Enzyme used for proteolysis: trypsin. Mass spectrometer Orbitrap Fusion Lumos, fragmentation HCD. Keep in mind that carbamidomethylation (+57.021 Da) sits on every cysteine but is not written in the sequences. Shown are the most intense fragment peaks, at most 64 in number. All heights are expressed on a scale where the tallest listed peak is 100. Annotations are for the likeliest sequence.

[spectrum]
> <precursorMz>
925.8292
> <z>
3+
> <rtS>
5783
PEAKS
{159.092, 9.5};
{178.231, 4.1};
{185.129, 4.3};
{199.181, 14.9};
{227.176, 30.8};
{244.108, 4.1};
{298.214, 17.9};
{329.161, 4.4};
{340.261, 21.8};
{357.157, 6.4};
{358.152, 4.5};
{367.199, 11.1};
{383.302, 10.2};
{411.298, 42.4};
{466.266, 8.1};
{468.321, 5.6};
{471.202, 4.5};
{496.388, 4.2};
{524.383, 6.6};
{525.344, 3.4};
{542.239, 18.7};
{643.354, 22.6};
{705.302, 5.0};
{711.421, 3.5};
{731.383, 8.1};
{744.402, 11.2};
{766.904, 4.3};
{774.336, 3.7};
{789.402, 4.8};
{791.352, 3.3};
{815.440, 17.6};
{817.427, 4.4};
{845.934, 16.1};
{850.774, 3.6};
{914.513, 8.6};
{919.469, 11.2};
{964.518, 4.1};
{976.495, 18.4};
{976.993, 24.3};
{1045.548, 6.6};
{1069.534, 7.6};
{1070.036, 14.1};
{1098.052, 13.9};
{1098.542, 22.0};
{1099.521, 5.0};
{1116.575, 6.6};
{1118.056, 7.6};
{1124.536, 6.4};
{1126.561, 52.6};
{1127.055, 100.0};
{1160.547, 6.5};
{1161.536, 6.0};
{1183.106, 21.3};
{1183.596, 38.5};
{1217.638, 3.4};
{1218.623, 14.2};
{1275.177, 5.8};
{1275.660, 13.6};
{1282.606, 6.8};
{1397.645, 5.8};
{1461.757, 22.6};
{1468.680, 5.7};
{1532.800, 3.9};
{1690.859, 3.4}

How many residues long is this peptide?
Number of residues: 26.

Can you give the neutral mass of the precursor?
The calculation (m/z − 1.00728) × 3 returns 2774.466 Da.

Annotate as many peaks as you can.
W immonium 159.092
int LA 185.129
a2+ 199.181
b2+ 227.176
int GW 244.108
int LLA 298.214
b3+ 340.261
int GWN 358.152
a4+ 383.302
b4+ 411.298
a5+ 496.388
b5+ 524.383
y5+ 643.354
y13++ 731.383
y6+ 744.402
y14++ 766.904
y7+ 815.440
y15++ 817.427
y16++ 845.934
y8+ 914.513
y17++ 919.469
y18++ 976.495
y18++ isotope 976.993
y9+ 1045.548
y19++ 1069.534
y19++ isotope 1070.036
y20++ 1098.052
y10+ 1116.575
y21-NH3++ 1118.056
y21++ 1126.561
y21++ isotope 1127.055
y22++ 1183.106
y11+ 1217.638
y23++ 1218.623
y24++ 1275.177
y13+ 1461.757
y14+ 1532.800
y16+ 1690.859

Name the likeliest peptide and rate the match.
ILLAIGGWNFGTAPFTAMVATPENRK
Conf.: 99%

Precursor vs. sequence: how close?
The error is +2.9 ppm, given a calculated m/z of 925.8265.

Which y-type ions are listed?
y5, y6, y7, y8, y9, y10, y11, y13, y14, y15, y16, y17, y18, y19, y20, y21, y22, y23 and y24.